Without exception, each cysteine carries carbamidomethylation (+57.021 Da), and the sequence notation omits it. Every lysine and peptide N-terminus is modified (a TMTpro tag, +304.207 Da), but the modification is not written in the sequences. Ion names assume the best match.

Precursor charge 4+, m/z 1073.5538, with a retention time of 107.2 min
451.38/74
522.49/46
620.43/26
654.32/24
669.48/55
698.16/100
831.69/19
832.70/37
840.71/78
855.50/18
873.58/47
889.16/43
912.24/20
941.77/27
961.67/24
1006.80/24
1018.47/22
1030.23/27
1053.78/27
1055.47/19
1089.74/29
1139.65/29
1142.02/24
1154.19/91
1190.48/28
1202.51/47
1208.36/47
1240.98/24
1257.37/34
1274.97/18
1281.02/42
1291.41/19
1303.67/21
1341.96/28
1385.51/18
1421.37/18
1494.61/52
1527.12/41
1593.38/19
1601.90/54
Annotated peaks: 698.16 b8++; 840.71 b11++; 451.38 y1+; 669.48 y3+; 1601.90 b25++; 1494.61 b23++; 1202.51 y7+; 522.49 y2+; 889.16 b12++; 832.70 y4+; 1089.74 y6+; 1190.48 b17++; 654.32 b7++; 1240.98 b18++; 961.67 y5+; 1018.47 b14++; 1303.67 y8+; 1421.37 b22++; 855.50 y12++; 1385.51 b21++
Best match: KTPEGDASPSTPEEN(+0.98)ETTTTSAFTIQEYFAK
Conf.: weak

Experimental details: Biological source: Homo sapiens. Human cancer cells treated with alkynylated stereoprobes; labelled proteins enriched and analysed by multiplexed chemoproteomic LC-MS/MS on Orbitrap Fusion/Eclipse. The sample: strain: Ramos; material: cells. Protein cleavage by trypsin. Ion dissociation was performed by CID. Low-resolution MS/MS; allow 0.5 m/z on fragment masses.